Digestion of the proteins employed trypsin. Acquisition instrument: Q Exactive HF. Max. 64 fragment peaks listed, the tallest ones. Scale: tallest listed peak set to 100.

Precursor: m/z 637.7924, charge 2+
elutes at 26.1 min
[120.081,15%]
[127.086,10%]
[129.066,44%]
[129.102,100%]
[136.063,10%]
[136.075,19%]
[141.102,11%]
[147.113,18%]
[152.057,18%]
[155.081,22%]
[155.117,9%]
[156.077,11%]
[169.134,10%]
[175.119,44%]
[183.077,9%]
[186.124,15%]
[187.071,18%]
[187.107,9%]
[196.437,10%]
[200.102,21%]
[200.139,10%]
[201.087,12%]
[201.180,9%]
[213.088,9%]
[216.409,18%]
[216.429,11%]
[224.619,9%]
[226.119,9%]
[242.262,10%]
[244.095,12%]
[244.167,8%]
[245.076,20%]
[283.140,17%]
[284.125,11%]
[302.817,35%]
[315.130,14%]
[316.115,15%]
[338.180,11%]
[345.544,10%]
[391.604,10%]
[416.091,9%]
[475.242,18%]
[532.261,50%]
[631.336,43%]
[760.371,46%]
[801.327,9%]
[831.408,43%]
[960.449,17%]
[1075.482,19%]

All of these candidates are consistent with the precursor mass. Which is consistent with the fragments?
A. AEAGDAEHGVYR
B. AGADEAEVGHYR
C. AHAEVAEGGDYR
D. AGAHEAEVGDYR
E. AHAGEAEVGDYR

Choice B (AGADEAEVGHYR). Compare the matched b and y ions: 6 for A, 12 for B, 2 for C, 5 for D and 2 for E.

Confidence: 99%
Annotated peaks: 175.119 is y1 +R, 338.180 is y2 +Y, 475.242 is y3 +H, 532.261 is y4 +G, 631.336 is y5 +V, 760.371 is y6 +E, 831.408 is y7 +A, 960.449 is y8 +E, 1075.482 is y9 +D, 129.066 is b2 +AG, 200.102 is b3 +A, 315.130 is b4 +D, 183.077 is int. EA-H2O, 187.071 is int. AD, 201.087 is int. EA, 244.095 is int. GAD, 245.076 is int. DE, 316.115 is int. ADE, 136.075 is imm Y